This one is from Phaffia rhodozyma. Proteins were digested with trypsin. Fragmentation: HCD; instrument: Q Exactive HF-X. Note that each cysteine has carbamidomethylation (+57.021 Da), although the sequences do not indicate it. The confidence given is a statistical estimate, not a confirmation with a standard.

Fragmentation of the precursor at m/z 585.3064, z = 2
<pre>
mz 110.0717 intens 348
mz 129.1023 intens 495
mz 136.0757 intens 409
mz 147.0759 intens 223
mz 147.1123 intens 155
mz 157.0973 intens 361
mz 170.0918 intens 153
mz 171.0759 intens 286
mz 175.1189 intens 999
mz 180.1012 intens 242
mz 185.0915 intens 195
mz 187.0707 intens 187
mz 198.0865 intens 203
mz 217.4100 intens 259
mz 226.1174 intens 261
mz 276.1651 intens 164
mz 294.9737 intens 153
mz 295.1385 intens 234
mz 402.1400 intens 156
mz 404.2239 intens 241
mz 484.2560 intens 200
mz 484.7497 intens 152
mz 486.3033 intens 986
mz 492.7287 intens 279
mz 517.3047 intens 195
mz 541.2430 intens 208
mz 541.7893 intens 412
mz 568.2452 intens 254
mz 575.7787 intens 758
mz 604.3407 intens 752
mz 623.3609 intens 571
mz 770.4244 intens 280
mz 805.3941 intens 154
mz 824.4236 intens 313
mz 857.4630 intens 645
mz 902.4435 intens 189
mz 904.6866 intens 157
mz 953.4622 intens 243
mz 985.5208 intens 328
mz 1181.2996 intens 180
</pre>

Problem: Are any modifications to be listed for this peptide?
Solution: None to report.

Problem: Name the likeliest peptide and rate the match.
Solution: SPQSFHPITR
Estimated probability: 99%
Other contenders: -

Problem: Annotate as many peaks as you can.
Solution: 110.0717: imm(H), 157.0973: a2, 175.1189: y1, 185.0915: b2, 226.1174: PQ internal, 276.1651: y2, 295.1385: b3-H2O, 484.2560: y8-H2O++, 484.7497: y8-NH3++, 486.3033: y4, 541.7893: y9++, 623.3609: y5, 770.4244: y6, 857.4630: y7, 985.5208: y8

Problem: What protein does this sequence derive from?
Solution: trimethyllysine dioxygenase (A0A0F7SSM8), residues 85 to 94.

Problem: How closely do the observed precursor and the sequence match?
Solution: Calculated m/z: 585.3067; error: -0.6 ppm.

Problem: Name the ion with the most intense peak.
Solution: You are looking at y1 at m/z 175.1189, which corresponds to the last residue (R), charge 1+.

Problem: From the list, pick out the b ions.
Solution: b2.